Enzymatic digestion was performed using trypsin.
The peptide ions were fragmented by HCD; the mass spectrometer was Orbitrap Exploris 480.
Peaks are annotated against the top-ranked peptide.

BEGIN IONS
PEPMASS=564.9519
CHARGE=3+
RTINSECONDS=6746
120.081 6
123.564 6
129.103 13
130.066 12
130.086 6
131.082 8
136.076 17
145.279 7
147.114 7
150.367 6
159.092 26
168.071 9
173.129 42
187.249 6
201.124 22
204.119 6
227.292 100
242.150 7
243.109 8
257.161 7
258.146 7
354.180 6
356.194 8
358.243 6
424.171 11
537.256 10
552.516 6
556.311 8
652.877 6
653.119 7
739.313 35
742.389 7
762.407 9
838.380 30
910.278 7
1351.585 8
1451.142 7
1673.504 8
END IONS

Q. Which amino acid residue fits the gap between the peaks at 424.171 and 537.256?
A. gap=113.085; residue=leucine or isoleucine (L/I); residue mass=113.084

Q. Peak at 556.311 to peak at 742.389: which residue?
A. The spacing comes out at 186.078. That corresponds to tryptophan (W), residue mass 186.079.

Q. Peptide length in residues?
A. Residue count: 14.

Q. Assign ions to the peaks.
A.
mz,ion
173.13,a2
739.31,y6
838.38,y7
159.09,imm. W
201.12,b2
129.10,y1-H2O
424.17,y3
537.26,y4
356.19,int IQN
556.31,b5
243.11,int QN
147.11,y1
257.16,y2-H2O
258.15,y2-NH3
742.39,b6
242.15,int IQ
130.09,y1-NH3

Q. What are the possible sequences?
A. TVIQNWLVSDIC(+45.99)QK, 0.99

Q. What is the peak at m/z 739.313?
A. The peak at m/z 739.313 is y6: the last 6 residues (SDICQK), charge 1+.